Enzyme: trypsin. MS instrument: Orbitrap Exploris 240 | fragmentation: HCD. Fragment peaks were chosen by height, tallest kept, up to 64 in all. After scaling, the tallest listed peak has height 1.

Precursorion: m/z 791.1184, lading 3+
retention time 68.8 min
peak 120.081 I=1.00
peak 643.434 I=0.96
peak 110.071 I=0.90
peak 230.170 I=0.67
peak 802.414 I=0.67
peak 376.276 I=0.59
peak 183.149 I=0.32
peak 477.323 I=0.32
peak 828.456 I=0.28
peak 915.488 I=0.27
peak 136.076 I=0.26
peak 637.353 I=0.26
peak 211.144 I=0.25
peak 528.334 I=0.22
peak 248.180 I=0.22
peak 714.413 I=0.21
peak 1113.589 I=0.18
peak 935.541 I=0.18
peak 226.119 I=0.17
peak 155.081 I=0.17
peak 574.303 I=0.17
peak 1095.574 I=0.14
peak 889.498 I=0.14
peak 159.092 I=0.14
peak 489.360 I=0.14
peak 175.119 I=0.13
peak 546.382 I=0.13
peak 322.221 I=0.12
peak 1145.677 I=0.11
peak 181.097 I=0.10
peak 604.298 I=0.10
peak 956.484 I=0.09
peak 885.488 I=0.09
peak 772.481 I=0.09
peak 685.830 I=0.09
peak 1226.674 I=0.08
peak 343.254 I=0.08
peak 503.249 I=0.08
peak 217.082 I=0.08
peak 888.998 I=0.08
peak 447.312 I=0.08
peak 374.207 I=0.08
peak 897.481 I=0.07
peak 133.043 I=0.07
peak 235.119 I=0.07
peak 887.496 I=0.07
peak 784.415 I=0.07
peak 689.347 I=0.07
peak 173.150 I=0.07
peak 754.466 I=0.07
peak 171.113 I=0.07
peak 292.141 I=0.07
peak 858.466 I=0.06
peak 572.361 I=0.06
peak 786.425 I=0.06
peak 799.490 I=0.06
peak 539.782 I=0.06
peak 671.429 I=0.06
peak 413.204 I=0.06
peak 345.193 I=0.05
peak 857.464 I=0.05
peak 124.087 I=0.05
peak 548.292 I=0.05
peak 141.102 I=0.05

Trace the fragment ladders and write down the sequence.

The 3+ precursor ion, m/z 791.1184, has neutral mass 2370.333 Da.

The y series is read from the C-terminus and starts from water plus a proton (19.018):
y1 376.276: +357.258 = K(+229.16)
y2 489.360: +113.084 = L/I
y3 546.382: +57.022 = G
y4 643.434: +97.052 = P
y5 772.481: +129.047 = E
y6 935.541: +163.060 = Y
y8 1145.677: +210.136 = possibly L/I + P
Last y -> MH+ (whole peptide): 1225.66 = a gap that this step does not resolve

b series, read from the N-terminus, starting from a proton (1.007):
b1 343.254: +342.247 = L/I with the terminal +229.16
b3 528.334: +185.080 = possibly A + N, or G + Q
b4 714.413: +186.079 = W
b5 828.456: +114.043 = N
b6 915.488: +87.032 = S
b8 1113.589: +198.101 = possibly P + T
b9 1226.674: +113.085 = L/I

That gives [TMT6plex]-L{185.080}WNS{198.101}L{210.136}YEPGLK[TMT6plex]; these steps do not settle the rest. L stands for leucine or isoleucine, which have the same mass.

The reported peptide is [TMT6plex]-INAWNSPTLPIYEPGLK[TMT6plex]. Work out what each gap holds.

The gap of 185.080 is NA, calculated 185.080.
The gap of 198.101 is PT, calculated 198.100.
The gap of 210.136 is PI, calculated 210.137.
Total: 2370.335 Da calculated, 2370.333 Da from the precursor.

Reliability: 0.99
Peaks accounted for:
- y1, 376.276
- y2, 489.360
- y3, 546.382
- y4, 643.434
- y4++, 322.221
- y5, 772.481
- y6, 935.541
- y8, 1145.677
- b1, 343.254
- b3, 528.334
- b4, 714.413
- b5, 828.456
- b6, 915.488
- b8, 1113.589
- b9, 1226.674
- y5-H2O, 754.466
- b6-H2O, 897.481
- b8-H2O, 1095.574
- a6, 887.496
- internal PIY, 374.207
- internal PIYE, 503.249
- imm Y, 136.076
- imm W, 159.092
- cleaved tag, 230.170